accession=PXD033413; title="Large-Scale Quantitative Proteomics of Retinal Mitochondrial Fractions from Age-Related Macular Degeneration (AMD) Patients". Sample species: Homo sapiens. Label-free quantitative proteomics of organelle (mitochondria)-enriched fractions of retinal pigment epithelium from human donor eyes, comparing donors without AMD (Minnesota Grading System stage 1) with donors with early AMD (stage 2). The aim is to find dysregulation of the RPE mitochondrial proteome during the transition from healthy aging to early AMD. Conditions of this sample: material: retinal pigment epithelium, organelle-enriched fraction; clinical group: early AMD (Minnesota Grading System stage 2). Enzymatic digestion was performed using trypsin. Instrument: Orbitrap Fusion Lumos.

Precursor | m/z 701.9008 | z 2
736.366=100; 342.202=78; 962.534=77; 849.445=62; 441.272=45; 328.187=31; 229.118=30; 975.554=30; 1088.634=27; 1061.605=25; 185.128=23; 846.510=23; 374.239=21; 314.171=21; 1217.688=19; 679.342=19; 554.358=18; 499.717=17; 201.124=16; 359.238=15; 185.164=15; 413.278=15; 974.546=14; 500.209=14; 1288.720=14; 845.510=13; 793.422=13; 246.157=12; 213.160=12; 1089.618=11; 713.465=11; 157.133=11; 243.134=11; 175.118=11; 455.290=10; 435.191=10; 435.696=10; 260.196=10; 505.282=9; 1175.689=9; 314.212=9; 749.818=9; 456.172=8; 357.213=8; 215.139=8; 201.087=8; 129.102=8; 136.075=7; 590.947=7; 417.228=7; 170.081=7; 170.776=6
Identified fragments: y1-H2O (129.102); internal LV-CO (185.164); a2 (201.124); internal LV (213.160); b2 (229.118); y2 (260.196); a3 (314.212); internal DLV (328.187); b3 (342.202); y3-NH3 (357.213); y3 (374.239); a4 (413.278); b4 (441.272); y4 (505.282); b5 (554.358); y6 (679.342); y7 (736.366); y8 (849.445); y9 (962.534); y10 (1061.605)
Potential peptides:
1. IDLVLIGSSMNLK	near certain
PTMs: none
Chemical formula: C62H111N15O19S
Share of listed intensity explained: 59%
Cleavages seen: 9 of 12
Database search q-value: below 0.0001
From protein: Neuronal acetylcholine receptor subunit alpha-3 (CHRNA3, P32297)
Protein positions: 187-199